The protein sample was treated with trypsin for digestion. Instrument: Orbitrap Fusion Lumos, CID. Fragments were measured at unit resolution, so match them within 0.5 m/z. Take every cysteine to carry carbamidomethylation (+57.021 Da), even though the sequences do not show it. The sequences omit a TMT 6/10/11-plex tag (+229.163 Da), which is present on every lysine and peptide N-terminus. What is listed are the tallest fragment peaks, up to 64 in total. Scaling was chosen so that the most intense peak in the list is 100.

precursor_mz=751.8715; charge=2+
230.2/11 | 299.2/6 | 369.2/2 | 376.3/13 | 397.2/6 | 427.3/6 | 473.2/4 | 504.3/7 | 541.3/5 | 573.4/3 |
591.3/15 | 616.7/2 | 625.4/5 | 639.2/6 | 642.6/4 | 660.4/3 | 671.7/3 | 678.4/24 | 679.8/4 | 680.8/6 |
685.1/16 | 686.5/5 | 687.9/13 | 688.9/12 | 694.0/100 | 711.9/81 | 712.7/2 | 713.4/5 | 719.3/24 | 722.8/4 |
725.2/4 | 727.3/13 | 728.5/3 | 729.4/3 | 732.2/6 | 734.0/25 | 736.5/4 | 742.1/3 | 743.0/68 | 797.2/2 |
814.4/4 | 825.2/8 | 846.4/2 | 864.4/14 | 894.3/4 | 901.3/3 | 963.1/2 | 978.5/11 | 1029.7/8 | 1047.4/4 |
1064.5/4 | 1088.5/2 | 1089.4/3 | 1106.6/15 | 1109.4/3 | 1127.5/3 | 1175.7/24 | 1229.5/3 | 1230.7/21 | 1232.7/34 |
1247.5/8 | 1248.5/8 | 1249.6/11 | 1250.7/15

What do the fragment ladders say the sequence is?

From precursor m/z 751.8715 and charge 2+, the neutral mass comes to 1501.728 Da.

Reading the y ions from the C-terminus, with water plus a proton (19.018) as the start:
y1 376.3: +357.3 = K(+229.16)
y2 504.3: +128.0 = Q
y3 591.3: +87.0 = S
y4 678.4: +87.1 = S
y5 864.4: +186.0 = W
y6 978.5: +114.1 = N
y7 1106.6: +128.1 = Q
Interval from the last y ion to the full peptide (MH+): 396.1 = an open gap

b ladder from the N-terminus, baseline proton = 1.007:
b ion 397.2: +396.2 = an open gap
b ion 639.2: +242.0 = a gap that may be E + L/I, or N + Q (this step gives no order)
b ion 825.2: +186.0 = W
b ion 1127.5: +302.3 = an open gap
From the final b ion to the whole peptide (MH+ minus water): 357.2 = K(+229.16)

These steps get as far as <gap 396.2>QNWSSQK, leaving the gaps open.

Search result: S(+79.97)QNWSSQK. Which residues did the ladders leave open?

(+229.16)-S(+79.97) weighs 396.161, for the gap of 396.2.
Whole peptide: calculated 1501.733 Da, measured 1501.728.

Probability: 99%
Fragment ions: 376.3 [y(1)] | 504.3 [y(2)] | 591.3 [y(3)] | 678.4 [y(4)] | 864.4 [y(5)] | 978.5 [y(6)] | 1106.6 [y(7)] | 397.2 [b(1)] | 639.2 [b(3)] | 825.2 [b(4)] | 1127.5 [b(7)] | 573.4 [y(3)-H2O] | 660.4 [y(4)-H2O] | 846.4 [y(5)-H2O] | 1088.5 [y(7)-H2O] | 427.3 [b(2)-H3PO4] | 541.3 [b(3)-H3PO4] | 727.3 [b(4)-H3PO4] | 814.4 [b(5)-H3PO4] | 894.3 [b(5)-H2O] | 901.3 [b(6)-H3PO4] | 1109.4 [b(7)-H2O] | 369.2 [a(1)] | 743.0 [parent-H2O++]